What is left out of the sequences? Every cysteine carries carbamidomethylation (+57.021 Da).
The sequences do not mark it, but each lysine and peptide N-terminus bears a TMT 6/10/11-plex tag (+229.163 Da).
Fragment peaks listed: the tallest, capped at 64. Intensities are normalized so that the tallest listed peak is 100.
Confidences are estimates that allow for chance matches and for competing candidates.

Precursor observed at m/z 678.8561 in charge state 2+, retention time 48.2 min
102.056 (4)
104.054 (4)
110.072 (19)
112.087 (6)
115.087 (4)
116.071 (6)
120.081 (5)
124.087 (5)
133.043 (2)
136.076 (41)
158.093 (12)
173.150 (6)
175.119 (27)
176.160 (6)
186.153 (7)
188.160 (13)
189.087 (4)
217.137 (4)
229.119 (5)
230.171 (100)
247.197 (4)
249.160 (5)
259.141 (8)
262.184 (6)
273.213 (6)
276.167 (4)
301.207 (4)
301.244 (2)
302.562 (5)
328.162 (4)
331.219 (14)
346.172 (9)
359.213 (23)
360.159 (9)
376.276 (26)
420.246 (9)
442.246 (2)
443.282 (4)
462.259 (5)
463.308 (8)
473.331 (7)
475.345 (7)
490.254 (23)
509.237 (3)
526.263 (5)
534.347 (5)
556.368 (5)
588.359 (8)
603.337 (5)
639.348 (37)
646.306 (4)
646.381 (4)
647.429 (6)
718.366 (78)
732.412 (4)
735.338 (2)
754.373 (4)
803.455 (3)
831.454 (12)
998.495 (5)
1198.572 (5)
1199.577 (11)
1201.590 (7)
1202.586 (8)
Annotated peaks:
  230.171 whole tag
  718.366 b4
  136.076 imm Y
  639.348 y5
  175.119 y1
  359.213 b1
  490.254 b2
  331.219 a1
  831.454 b5
  158.093 y1-NH3
  360.159 MID internal
  346.172 y3-NH3
  259.141 y2-NH3
  112.087 imm R-NH3
  998.495 y8
  462.259 a2
  526.263 y4
  229.119 ID internal
  603.337 b3
  276.167 y2
  102.056 imm E
  189.087 ST internal
  104.054 imm M
  754.373 y6
  509.237 y4-NH3
  803.455 a5
ID: EMIDIYSTR - 99%
Modified residues: only the fixed ones | Formula: C56[13C]4H98N13[15N]O19S | Calculated mass: 1355.6958 Da | Error: +1.4 ppm | Bond coverage: 7 of 8 | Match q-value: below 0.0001 | Protein match: 26S proteasome non-ATPase regulatory subunit 3 (Psmd3, P14685) | Protein positions: 458-466 | Organism: Mus musculus | Precursor neutral mass: 1355.698 Da | Order taken from the database: Y6-S7

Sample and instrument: The sample was taken from Mus musculus. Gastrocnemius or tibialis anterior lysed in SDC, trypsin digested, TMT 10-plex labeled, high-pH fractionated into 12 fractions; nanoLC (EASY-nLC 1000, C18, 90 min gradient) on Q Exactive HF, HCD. Sample conditions: material: skeletal muscle. Proteins were proteolysed with trypsin. Analysis was carried out on Q Exactive HF.